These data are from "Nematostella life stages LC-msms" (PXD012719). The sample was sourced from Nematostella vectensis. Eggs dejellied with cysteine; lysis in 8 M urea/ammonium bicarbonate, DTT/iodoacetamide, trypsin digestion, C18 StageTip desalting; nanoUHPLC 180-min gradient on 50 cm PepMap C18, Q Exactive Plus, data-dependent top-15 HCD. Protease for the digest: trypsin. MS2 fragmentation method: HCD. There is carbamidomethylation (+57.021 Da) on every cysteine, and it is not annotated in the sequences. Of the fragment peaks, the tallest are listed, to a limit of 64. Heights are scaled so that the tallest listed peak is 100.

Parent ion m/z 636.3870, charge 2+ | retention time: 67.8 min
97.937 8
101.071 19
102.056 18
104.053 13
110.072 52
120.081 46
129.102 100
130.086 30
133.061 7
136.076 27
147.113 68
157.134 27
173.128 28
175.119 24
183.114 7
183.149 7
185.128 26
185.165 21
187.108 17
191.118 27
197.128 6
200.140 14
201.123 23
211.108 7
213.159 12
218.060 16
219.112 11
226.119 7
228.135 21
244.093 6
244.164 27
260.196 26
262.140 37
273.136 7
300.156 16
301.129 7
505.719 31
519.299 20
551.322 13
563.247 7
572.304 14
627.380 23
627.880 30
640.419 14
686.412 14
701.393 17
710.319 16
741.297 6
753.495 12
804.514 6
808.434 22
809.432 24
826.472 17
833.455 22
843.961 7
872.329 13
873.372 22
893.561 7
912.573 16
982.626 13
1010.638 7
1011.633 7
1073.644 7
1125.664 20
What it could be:
  RVIGTLLGTVDK (confidence 0.90)
Formula: C56H102N16O17 | Precursor error: -1.1 ppm | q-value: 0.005 | Protein's organism: Nematostella vectensis | Measured neutral mass: 1270.759 Da | Order not shown by the fragments: R1-L6, G8-V10
Labelled peaks: 129.102 (y1-H2O), 130.086 (y1-NH3), 147.113 (y1), 262.140 (y2), 627.380 (parent-H2O++), 627.880 (parent-NH3++), 640.419 (b6), 753.495 (b7), 893.561 (b9-H2O), 1010.638 (b10), 1011.633 (b10 iso1), 1125.664 (b11)